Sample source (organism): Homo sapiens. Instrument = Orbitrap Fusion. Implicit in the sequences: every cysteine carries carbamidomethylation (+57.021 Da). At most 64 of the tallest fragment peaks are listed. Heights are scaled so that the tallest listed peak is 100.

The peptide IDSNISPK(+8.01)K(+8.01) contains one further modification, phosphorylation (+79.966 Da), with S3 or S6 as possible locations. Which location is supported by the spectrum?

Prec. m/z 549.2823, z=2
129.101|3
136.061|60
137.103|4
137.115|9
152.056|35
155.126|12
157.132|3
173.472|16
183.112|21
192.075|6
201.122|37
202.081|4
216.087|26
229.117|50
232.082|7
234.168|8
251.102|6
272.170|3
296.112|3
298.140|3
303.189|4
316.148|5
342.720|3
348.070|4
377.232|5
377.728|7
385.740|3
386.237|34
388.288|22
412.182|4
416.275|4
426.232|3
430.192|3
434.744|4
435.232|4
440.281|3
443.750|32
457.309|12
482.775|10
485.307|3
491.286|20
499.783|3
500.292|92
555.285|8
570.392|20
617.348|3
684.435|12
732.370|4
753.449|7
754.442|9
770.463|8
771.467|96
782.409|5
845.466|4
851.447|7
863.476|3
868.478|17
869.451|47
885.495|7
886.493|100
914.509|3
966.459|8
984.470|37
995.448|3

The peptide is IDSNIS(+79.97)PK(+8.01)K(+8.01); the site is S6. Looking at b3 at 316.148, y4 at 555.285 and y6 at 782.409, the match is with S6, not with S3.

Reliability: 99%
Fragment ions: 137.115 [y1-H2O] | 155.126 [y1] | 201.122 [a2] | 202.081 [int(SN)] | 229.117 [b2] | 234.168 [int(PK(+8.01))] | 298.140 [b3-H2O] | 316.148 [b3] | 342.720 [y6-H3PO4++] | 386.237 [y7-H3PO4++] | 388.288 [y3] | 412.182 [b4-H2O] | 430.192 [b4] | 443.750 [y8-H3PO4++] | 457.309 [y4-H3PO4] | 500.292 [prec-H3PO4++] | 555.285 [y4] | 570.392 [y5-H3PO4] | 684.435 [y6-H3PO4] | 771.467 [y7-H3PO4] | 782.409 [y6] | 845.466 [b8-H3PO4] | 869.451 [y7] | 886.493 [y8-H3PO4] | 966.459 [y8-H2O] | 984.470 [y8]